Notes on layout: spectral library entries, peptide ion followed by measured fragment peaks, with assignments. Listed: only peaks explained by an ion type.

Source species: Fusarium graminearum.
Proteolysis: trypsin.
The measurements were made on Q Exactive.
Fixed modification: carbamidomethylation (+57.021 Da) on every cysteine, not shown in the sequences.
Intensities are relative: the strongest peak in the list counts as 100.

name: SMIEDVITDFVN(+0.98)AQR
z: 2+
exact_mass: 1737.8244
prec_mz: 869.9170
peaks:
  120.081: 8  # immonium F
  159.077: 5  # internal-N(+0.98)A-CO
  175.120: 12  # y1
  187.072: 5  # internal-N(+0.98)A
  191.085: 25  # a2
  215.140: 8  # internal-IT
  219.080: 45  # b2
  243.134: 14  # internal-IE
  245.130: 7  # internal-MI
  303.180: 11  # y2
  314.153: 5  # b3-H2O
  332.165: 14  # b3
  344.145: 8  # internal-EDV
  358.163: 35  # internal-IED
  374.173: 9  # internal-MIE
  374.215: 93  # y3
  457.230: 10  # internal-IEDV
  461.206: 13  # b4
  471.235: 6  # y4-H2O
  489.244: 47  # y4
  558.227: 12  # b5-H2O
  576.235: 18  # b5
  588.311: 18  # y5
  647.308: 10  # a6
  675.307: 16  # b6
  735.380: 43  # y6
  850.403: 35  # y7
  951.456: 93  # y8
  1064.539: 100  # y9
  1163.612: 21  # y10
  1278.642: 36  # y11
  1407.672: 37  # y12
  1520.762: 10  # y13
Estimated confidence: very strong